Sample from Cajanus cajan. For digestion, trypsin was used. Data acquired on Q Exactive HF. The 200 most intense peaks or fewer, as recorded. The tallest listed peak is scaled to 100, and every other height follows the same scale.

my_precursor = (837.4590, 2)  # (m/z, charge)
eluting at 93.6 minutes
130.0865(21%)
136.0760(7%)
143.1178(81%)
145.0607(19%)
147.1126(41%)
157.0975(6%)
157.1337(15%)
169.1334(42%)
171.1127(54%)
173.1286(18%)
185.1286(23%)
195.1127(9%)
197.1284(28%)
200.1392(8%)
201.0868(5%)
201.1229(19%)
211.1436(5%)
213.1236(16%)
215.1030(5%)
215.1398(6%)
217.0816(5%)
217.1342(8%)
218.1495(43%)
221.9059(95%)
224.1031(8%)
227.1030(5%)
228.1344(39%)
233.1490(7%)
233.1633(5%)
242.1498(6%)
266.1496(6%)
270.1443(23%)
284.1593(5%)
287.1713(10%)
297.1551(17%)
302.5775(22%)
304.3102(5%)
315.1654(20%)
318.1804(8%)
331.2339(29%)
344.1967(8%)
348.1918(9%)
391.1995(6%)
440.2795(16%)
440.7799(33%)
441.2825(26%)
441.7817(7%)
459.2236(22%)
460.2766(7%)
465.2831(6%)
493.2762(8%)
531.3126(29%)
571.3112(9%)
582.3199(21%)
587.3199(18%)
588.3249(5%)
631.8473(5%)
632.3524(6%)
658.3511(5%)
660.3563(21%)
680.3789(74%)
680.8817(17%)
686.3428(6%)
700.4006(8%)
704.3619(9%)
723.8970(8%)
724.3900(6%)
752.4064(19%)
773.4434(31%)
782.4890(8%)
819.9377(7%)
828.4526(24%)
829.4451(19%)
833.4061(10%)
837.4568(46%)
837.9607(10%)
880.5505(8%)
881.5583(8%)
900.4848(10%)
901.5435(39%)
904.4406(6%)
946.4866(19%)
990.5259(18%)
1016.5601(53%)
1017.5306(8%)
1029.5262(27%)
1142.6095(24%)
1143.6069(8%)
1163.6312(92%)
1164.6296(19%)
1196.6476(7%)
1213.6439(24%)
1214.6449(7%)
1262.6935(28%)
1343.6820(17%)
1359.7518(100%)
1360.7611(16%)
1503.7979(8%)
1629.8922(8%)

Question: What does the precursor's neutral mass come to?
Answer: 1672.903 Da, from (m/z − 1.00728) × 2.

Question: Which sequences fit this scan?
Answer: GLGSPVFDKLEAELAK
Match probability: 0.99

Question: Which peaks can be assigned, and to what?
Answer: 130.09 y1-NH3; 143.12 a2; 145.06 internal-GS; 147.11 y1; 157.13 internal-LA-CO; 169.13 internal-PV-CO; 171.11 b2; 185.13 internal-LA; 197.13 internal-PV; 200.14 a3; 201.09 internal-EA; 201.12 y2-NH3; 218.15 y2; 228.13 b3; 266.15 internal-SPV-H2O; 284.16 internal-SPV; 287.17 a4; 297.16 b4-H2O; 315.17 b4; 331.23 y3; 344.20 internal-PVF; 391.20 internal-FDK; 459.22 internal-PVFD; 460.28 y4; 493.28 b6-H2O; 531.31 y5; 582.32 y10++; 587.32 internal-PVFDK; 588.32 internal-PVFDK 13C; 631.85 y11++; 632.35 y11++ 13C; 658.35 b7; 660.36 y6; 680.38 y12++; 680.88 y12++ 13C; 700.40 internal-PVFDKL; 723.90 y13++; 752.41 y14++; 773.44 y7; 828.45 precursor-H2O++; 837.46 precursor++; 837.96 precursor++ 13C; 1016.56 y9; 1163.63 y10; 1164.63 y10 13C; 1262.69 y11; 1343.68 b13; 1359.75 y12; 1360.76 y12 13C; 1503.80 y14

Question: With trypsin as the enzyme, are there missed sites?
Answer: The peptide has 1, after K9.

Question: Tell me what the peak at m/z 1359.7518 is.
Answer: m/z 1359.7518: y12, the last 12 residues (PVFDKLEAELAK), charge 1+.